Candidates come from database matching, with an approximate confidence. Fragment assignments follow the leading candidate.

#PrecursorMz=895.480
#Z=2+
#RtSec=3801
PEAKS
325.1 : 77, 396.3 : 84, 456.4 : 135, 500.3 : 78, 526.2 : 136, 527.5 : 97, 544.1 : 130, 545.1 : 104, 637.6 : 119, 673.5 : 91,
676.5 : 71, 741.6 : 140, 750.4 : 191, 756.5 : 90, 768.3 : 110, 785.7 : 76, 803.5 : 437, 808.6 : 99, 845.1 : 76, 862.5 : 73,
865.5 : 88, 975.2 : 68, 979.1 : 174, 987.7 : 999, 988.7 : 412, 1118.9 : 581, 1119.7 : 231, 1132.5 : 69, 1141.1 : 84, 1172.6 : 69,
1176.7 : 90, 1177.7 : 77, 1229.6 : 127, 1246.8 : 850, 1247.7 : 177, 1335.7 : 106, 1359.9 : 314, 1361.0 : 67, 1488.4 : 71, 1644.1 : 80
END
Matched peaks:
y4+: 456.4
y5+ +A: 527.5
y9+: 987.7
y10+ +M: 1118.9
y11+ +Q: 1246.8
y12+ +I: 1359.9
y15++ +QGA: 808.6
b8+: 803.5
b11+ +PLY: 1176.7
b16+: 1644.1
b6-H2O+: 526.2
y9+ M+1: 988.7
y10+ M+1: 1119.7
b11+ M+1: 1177.7
y11+ M+1: 1247.7
y12+ M+1: 1361.0
Leading candidate: SSQGAIQMPLYSAPIVK
Estimated probability: 99%
Not ruled out: -
Backbone bonds with an ion: 9 of 16; Residues whose order the peaks leave open: Q3-A5, P9-Y11, P14-V16

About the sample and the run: Sample source (organism): Sus scrofa domesticus. The study characterises the proteomes of boar epididymal spermatozoa, ejaculated spermatozoa and seminal plasma to identify seminal plasma proteins bound to ejaculated sperm. Pooled samples from several boars were separated by SDS-PAGE into 20 gel bands each, and each band was analysed by nanoLC-MS/MS, in technical triplicate for the sperm samples. Sample details: strain: Pietrain; material: ejaculated spermatozoa; health: mature fertile; fraction: gel band 3; extract: SDS extraction, SDS-PAGE in-gel tryptic digest. Enzymatic digestion was performed using trypsin. Instrument: LTQ Orbitrap Velos, CID. Low-resolution MS/MS; allow 0.5 m/z on fragment masses.